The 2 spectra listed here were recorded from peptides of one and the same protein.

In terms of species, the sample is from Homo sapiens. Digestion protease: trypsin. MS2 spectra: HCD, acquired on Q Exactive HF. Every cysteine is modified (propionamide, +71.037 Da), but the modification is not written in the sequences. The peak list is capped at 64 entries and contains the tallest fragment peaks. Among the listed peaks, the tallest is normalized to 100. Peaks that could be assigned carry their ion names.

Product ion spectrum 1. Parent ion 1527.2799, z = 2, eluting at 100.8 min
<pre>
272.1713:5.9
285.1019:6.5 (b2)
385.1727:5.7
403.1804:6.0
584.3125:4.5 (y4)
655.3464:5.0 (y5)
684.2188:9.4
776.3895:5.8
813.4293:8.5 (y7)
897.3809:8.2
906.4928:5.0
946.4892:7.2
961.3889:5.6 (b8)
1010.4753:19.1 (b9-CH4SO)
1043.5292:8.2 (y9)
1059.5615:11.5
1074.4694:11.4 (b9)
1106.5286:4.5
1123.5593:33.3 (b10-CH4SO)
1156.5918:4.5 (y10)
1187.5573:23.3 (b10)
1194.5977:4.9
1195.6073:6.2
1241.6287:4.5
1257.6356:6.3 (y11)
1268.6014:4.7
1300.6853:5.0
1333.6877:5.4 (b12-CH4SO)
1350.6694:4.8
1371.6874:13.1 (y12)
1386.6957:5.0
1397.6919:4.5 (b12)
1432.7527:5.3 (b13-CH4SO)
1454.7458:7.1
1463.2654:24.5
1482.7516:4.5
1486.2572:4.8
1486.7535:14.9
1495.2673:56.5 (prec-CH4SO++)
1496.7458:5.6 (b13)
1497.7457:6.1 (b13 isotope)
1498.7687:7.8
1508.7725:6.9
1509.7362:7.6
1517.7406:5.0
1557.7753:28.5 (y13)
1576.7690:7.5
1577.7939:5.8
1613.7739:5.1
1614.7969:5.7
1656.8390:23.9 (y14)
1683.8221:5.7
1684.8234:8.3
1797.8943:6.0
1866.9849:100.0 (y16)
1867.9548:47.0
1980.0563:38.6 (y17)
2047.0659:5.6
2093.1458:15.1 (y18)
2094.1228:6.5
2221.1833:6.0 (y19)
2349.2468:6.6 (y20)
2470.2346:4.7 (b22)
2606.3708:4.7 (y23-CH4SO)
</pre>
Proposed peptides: {"HM(ox)VSSM(ox)QQILPIVWNTLTESAAFYVR": "90%"}

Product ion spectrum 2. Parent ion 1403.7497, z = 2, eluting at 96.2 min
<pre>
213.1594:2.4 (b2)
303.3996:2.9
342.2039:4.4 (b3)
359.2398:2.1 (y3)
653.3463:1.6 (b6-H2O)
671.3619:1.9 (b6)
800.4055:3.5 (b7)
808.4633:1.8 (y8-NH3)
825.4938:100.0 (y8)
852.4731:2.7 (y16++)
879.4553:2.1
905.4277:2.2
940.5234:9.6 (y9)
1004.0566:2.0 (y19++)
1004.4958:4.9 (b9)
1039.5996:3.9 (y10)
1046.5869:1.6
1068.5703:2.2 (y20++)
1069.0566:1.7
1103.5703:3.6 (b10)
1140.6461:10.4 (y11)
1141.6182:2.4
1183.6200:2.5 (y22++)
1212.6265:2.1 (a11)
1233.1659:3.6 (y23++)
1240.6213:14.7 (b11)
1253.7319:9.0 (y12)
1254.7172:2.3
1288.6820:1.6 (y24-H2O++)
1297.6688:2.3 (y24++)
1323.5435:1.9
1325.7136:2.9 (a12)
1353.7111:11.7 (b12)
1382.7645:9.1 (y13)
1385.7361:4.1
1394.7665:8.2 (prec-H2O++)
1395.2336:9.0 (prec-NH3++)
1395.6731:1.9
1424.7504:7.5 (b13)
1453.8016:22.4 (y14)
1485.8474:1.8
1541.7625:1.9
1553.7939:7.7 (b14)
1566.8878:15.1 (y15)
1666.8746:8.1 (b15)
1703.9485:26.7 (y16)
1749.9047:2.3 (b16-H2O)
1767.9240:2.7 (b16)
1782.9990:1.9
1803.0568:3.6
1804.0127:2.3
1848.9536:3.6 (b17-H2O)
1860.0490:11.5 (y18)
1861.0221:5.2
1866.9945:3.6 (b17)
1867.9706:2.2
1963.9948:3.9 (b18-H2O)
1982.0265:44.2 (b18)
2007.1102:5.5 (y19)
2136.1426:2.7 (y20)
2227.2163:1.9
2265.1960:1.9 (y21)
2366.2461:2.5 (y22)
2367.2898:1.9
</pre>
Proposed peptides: {"VLEVTEEFGVHLAELTVDPQGALAIR": "99%"}

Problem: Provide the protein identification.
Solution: Importin-9 (IPO9, Q96P70).

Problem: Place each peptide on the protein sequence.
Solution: VLEVTEEFGVHLAELTVDPQGALAIR (49-74), HMVSSMQQILPIVWNTLTESAAFYVR (282-307).

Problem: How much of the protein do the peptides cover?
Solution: Coverage: 52 of 1041 residues, 5%.